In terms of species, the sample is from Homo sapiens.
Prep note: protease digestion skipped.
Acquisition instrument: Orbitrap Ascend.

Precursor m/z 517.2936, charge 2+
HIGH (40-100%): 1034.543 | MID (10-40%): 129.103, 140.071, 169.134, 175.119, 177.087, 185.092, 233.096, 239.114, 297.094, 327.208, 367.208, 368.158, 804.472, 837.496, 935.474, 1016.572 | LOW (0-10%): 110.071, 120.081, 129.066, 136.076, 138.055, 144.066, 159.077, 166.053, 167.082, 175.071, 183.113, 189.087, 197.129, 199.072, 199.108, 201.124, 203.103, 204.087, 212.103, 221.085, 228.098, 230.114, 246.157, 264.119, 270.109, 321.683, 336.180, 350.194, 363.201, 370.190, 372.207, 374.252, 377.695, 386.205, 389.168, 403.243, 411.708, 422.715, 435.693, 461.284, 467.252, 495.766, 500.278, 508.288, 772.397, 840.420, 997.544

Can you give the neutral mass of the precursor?
Mass (neutral) 1032.573 Da, computed as (m/z − 1.00728) × 2.

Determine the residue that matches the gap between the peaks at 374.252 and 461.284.
The gap amounts to 87.032; the matching residue is serine (S) at residue mass 87.032.

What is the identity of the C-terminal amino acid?
Arginine, written R.

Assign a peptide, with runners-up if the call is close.
QTPVFSKAR
P(correct): 0.99

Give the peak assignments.
175.119,y1
246.157,y2
374.252,y3
461.284,y4
804.472,y7
230.114,b2
212.103,b2-H2O
386.205,b7-NH3++
508.288,precursor-H2O++
120.081,immonium F

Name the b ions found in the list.
b2.